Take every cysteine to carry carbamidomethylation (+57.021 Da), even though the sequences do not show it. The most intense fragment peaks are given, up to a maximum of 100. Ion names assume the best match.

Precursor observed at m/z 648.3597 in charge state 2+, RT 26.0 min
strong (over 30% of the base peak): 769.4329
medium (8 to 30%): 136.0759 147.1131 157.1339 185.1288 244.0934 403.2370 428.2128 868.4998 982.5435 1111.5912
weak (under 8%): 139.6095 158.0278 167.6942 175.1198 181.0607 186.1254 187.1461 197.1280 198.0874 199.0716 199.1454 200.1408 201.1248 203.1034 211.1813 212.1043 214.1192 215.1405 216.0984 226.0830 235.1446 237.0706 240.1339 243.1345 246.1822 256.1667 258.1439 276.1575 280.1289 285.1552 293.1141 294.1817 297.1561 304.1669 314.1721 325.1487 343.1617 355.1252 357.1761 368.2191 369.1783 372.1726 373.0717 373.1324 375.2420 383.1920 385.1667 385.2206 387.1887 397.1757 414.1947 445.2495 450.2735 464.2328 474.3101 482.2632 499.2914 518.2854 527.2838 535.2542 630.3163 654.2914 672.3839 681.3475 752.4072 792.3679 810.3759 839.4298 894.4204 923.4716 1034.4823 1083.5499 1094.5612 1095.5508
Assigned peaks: a2 at 157.1339, y1 at 175.1198, b2 at 185.1288, internal NV-CO at 186.1254, internal VP at 197.1280, internal PN at 212.1043, internal NV at 214.1192, internal IE-CO at 215.1405, internal EN-CO at 216.0984, internal EN-H2O at 226.0830, internal IE at 243.1345, internal EN at 244.0934, internal LNG at 285.1552, b3 at 314.1721, internal ENV-H2O at 325.1487, internal ENV at 343.1617, internal IEN at 357.1761, y7++ at 385.2206, b4 at 428.2128, y4 at 445.2495, a5 at 499.2914, b5 at 527.2838, y6 at 672.3839, y7-NH3 at 752.4072, y7 at 769.4329, y8 at 868.4998, y9 at 982.5435, y10-NH3 at 1094.5612, y10 at 1111.5912
Peptide matches:
- AIENVPNLNGVR (99%)
Modified residues: none; Precursor error: +4.2 ppm; Cleavages seen: 7 of 11; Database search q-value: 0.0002; Order not shown by the fragments: A1-I2, N7-L8, N9-V11

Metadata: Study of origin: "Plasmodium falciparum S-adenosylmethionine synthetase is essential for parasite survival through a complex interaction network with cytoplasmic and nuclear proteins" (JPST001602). The sample: organism: Plasmodium falciparum; strain: NF54; extract: streptavidin pull-down of biotinylated proteins; method: nanoLC-MS/MS Orbitrap Exploris 480 DDA positive mode. Protease: trypsin. Note that fragmentation was by HCD.